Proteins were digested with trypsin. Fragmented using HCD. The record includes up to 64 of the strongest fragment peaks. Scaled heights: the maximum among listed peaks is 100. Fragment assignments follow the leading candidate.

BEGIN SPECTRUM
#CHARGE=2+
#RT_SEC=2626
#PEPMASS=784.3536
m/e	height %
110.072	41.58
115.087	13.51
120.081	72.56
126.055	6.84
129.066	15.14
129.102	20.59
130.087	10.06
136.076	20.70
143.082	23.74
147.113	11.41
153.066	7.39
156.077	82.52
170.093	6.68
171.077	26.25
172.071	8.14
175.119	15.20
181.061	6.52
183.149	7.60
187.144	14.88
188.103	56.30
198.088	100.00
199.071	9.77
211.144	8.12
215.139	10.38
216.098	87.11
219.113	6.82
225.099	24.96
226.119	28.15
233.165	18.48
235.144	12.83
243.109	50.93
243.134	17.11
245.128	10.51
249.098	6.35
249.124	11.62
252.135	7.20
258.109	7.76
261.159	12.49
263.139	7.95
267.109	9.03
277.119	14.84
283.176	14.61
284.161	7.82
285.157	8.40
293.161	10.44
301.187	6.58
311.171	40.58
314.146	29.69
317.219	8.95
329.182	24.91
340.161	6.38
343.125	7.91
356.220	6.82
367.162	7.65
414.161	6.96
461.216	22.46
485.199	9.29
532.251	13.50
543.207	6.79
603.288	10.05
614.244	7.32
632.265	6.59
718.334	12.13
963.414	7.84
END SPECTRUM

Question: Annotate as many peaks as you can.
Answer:
y1	156.077
y2	243.109
y3	314.146
y4	461.216
y5	532.251
y6	603.288
y10	963.414
b2	216.098
b3	329.182
y2-H2O	225.099
y14-H2O++	718.334
b2-H2O	198.088
b2-NH3	199.071
b3-H2O	311.171
a2	188.103
a3	301.187
internal-AA-CO	115.087
internal-AA	143.082
internal-TI-CO	187.144
internal-TI	215.139
internal-AF	219.113
internal-IF-CO	233.165
internal-FE-CO	249.124
internal-DAA	258.109
internal-IF	261.159
internal-FE	277.119
imm H	110.072
imm F	120.081

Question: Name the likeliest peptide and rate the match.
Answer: NTIFESGTDAAFASH
Est. probability: 0.99
Not ruled out: none